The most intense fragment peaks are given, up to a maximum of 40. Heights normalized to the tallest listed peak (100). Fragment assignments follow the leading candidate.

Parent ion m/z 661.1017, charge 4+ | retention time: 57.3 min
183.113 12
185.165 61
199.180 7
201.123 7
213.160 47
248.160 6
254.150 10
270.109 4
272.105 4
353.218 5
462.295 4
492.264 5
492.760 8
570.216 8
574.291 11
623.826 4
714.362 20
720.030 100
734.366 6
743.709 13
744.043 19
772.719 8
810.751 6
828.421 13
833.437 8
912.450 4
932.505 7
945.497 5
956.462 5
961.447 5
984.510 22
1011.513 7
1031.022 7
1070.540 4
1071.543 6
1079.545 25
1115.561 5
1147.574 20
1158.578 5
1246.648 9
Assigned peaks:
m/z 183.113: int. IS-H2O
m/z 185.165: a2+
m/z 201.123: int. IS
m/z 213.160: b2+
m/z 248.160: y2+
m/z 270.109: int. PGD
m/z 462.295: y4+
m/z 492.760: y9++
m/z 570.216: int. PGDNAD
m/z 574.291: y10++
m/z 623.826: y11++
m/z 720.030: y20+++
m/z 743.709: y21+++
m/z 744.043: y21+++ isotope
m/z 772.719: y22+++
m/z 828.421: y7+
m/z 984.510: y9+
m/z 1031.022: y19++
m/z 1070.540: y20-H2O++
m/z 1079.545: y20++
m/z 1147.574: y10+
m/z 1158.578: y22++
m/z 1246.648: y11+
Assignment: VLISAPGDNADKTIVYGVNHDTLTK, probable, 90%
Formula: C116H189N31O39
Calculated monoisotopic mass: 2640.3759 Da
Precursor error: +0.7 ppm
Bond coverage: 11 of 24

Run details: The biological material was derived from Paracoccus denitrificans SD1. Experimental condition: material: cells. Digested with trypsin. Instrument used: Orbitrap Exploris 480. Fragmentation used: HCD.